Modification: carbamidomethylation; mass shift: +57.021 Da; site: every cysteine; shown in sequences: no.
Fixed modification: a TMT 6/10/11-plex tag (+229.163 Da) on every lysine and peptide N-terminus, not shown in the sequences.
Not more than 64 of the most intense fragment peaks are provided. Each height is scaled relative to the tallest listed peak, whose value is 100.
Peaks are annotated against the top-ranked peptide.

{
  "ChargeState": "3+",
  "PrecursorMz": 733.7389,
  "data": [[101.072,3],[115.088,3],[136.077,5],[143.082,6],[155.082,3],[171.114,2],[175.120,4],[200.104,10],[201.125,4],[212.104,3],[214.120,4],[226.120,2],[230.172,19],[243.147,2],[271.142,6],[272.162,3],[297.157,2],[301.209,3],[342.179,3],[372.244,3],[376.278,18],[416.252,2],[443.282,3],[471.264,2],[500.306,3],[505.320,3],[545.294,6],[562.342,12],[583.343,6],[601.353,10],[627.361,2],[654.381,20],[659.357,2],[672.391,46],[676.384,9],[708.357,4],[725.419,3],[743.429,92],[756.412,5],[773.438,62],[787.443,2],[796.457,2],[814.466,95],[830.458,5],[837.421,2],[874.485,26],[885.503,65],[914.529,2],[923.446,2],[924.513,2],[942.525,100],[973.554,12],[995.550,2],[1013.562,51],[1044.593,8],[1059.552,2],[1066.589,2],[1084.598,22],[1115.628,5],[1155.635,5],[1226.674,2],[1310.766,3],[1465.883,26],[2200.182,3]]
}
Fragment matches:
- 115.09: int(AA-CO)
- 143.08: int(AA)
- 171.11: int(AV)
- 200.10: int(AAG)
- 201.13: int(VT)
- 212.10: int(PN)
- 214.12: int(AAA)
- 230.17: tag ion
- 271.14: int(AAAG)
- 272.16: int(AVT)
- 301.21: b1
- 372.24: b2
- 376.28: y1
- 443.28: b3
- 500.31: b4
- 505.32: y2
- 562.34: y3
- 583.34: b5-H2O
- 601.35: b5
- 654.38: b6-H2O
- 659.36: y4-NH3
- 672.39: b6
- 676.38: y4
- 725.42: b7-H2O
- 743.43: b7
- 756.41: y5-NH3
- 773.44: y5
- 796.46: b8-H2O
- 814.47: b8
- 874.49: y6
- 885.50: b9
- 914.53: a10
- 924.51: b10-H2O
- 942.53: b10
- 973.55: y7
- 995.55: b11-H2O
- 1013.56: b11
- 1044.59: y8
- 1066.59: b12-H2O
- 1084.60: b12
- 1115.63: y9
- 1155.64: b13
- 1226.67: b14
Best match: AAAGTAAAAGAAAAVTPNGEK, probability 90%
Modifications: only the fixed ones
Elemental formula: C88[13C]8H161N25[15N]2O31
Theoretical neutral mass: 2198.2061 Da
Matched intensity: 90%
Protein match: Hypothetical membrane associated protein (H16_A2637, Q0K8F2)
Taxon: Cupriavidus necator
Measured neutral mass: 2198.195 Da
Order not fixed by the main ion series: none

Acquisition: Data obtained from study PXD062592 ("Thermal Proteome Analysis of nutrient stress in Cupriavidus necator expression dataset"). Species sampled: Cupriavidus necator H16. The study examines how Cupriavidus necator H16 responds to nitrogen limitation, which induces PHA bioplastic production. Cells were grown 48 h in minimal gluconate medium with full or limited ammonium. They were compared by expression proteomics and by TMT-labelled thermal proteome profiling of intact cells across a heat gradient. Sample conditions: strain: H16; material: cells. Protease used: trypsin. Tandem mass spectra were obtained on Q Exactive. The peak lists were processed by MaxQuant, which moves fragments of known charge to their 1+ m/z.